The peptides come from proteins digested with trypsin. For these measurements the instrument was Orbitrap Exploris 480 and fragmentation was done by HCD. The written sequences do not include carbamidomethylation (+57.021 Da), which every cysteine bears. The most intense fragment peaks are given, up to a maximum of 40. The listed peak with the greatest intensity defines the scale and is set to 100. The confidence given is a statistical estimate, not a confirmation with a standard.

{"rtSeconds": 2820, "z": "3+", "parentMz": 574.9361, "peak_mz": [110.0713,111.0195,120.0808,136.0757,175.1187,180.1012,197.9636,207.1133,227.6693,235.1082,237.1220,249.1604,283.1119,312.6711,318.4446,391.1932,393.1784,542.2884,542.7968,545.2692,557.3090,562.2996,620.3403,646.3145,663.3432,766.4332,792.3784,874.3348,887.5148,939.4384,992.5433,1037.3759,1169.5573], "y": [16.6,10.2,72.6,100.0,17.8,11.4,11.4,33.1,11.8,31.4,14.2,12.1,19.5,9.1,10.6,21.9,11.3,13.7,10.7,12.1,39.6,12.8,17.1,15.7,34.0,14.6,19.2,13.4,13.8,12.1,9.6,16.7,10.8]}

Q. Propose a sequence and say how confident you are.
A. {"YALYDASFETK(+43.01)ESR": "90%"}

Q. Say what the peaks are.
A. immonium F at 120.08, immonium Y at 136.08, y1 at 175.12, a2 at 207.11, b2 at 235.11, y3 at 391.19, y4-NH3 at 545.27, y4 at 562.30, y5-NH3 at 646.31, y5 at 663.34, y6 at 792.38, y7 at 939.44

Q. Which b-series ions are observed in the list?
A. b2.